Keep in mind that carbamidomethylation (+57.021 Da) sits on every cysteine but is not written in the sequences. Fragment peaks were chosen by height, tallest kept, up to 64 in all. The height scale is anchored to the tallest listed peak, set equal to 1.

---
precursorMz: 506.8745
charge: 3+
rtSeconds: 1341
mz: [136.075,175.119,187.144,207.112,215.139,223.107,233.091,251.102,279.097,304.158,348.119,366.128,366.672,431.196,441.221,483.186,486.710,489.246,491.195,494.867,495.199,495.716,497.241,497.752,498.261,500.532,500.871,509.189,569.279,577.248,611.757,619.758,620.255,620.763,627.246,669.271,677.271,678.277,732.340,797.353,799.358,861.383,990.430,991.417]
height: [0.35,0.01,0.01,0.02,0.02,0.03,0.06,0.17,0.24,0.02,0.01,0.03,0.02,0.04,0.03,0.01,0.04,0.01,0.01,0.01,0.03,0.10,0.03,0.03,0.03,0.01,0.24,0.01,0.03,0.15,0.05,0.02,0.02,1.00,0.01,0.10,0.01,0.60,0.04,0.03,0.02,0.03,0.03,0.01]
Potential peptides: {"YDSYEEYQHER": "99%"}
PTMs: none; Error: -2.8 ppm; Share of listed intensity explained: 88%; Observed mass: 1517.602 Da
Peak labels: 136.075 imm Y; 175.119 y1; 251.102 a2; 279.097 b2; 304.158 y2; 348.119 b3-H2O; 366.128 b3; 366.672 y5++; 431.196 y6++; 441.221 y3; 486.710 y7-H2O++; 495.716 y7++; 500.871 precursor-H2O+++; 509.189 int. SYEE; 569.279 y4; 577.248 y8++; 611.757 y9-H2O++; 620.763 y9++; 669.271 y10-H2O++; 678.277 y10++; 732.340 y5; 861.383 y6; 990.430 y7

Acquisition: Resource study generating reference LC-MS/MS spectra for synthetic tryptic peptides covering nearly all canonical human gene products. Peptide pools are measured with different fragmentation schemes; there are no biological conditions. The sample: run type: standard. Ions fragmented via HCD. The peptides are synthetic standards.